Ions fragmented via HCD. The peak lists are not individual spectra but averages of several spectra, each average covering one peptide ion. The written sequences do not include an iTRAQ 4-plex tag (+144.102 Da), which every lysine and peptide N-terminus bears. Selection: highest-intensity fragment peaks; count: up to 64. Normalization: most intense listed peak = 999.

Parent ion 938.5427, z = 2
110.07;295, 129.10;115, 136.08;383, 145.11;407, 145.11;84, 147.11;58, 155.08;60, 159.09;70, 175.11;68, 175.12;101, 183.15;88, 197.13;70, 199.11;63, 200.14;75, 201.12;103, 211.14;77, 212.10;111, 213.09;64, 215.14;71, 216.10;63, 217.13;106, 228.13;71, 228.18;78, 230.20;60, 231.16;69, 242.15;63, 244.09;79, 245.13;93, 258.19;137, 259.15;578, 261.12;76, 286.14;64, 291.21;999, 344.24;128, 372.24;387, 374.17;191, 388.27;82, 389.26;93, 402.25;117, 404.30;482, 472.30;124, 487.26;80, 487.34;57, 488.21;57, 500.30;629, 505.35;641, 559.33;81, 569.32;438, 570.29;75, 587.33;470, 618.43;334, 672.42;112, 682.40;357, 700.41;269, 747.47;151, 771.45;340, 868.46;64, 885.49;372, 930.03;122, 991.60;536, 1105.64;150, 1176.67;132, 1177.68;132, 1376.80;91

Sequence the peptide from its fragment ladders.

The precursor, m/z 938.5427 with charge state 2+, has neutral mass 1875.071 Da.

The y series is read from the C-terminus and starts from water plus a proton (19.018):
y1 291.21: +272.19 = K(+144.10)
y2 404.30: +113.09 = L/I
y3 505.35: +101.05 = T
y4 618.43: +113.08 = L/I
y5 747.47: +129.04 = E
y7 991.60: +244.13 = a gap (could be F + P, or L/I + M, in either order)
y8 1105.64: +114.04 = N
y9 1176.67: +71.03 = A
y11 1376.80: +200.13 = a gap (could be L/I + S, or T + V, in either order)
Gap between the last y ion and the whole peptide (MH+): 499.28 = an unread stretch

Reading the b ions from the N-terminus, with a proton (1.007) as the start:
b1 259.15: +258.14 = N with the terminal +144.10
b2 372.24: +113.09 = L/I
b3 500.30: +128.06 = Q
b4 587.33: +87.03 = S
b5 700.41: +113.08 = L/I
b6 771.45: +71.04 = A
b7 885.49: +114.04 = N

Together the steps give NLQSLAN<gap 244.13>ELTLK, with each open stretch written as its mass. I and L are not distinguished.

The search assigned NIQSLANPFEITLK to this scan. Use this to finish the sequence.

244.13: PF, 244.121 by calculation
The whole peptide comes to 1875.071 Da, against 1875.071 measured.

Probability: 99%
Fragment annotation:
mz,ion
145.11,cleaved tag
197.13,IT-H2O internal
201.12,SL internal
212.10,NP internal
215.14,IT internal
216.10,QS internal
217.13,PF-CO internal
231.16,a1
242.15,IQ internal
245.13,PF internal
259.15,b1
291.21,y1
344.24,a2
372.24,b2
374.17,PFE internal
404.30,y2
472.30,a3
487.26,PFEI internal
487.34,y3-H2O
488.21,NPFE internal
500.30,b3
505.35,y3
559.33,a4
569.32,b4-H2O
587.33,b4
618.43,y4
672.42,a5
682.40,b5-H2O
700.41,b5
747.47,y5
771.45,b6
868.46,b7-NH3
885.49,b7
930.03,precursor-NH3++
991.60,y7
1105.64,y8
1176.67,y9
1177.68,y9 13C
1376.80,y11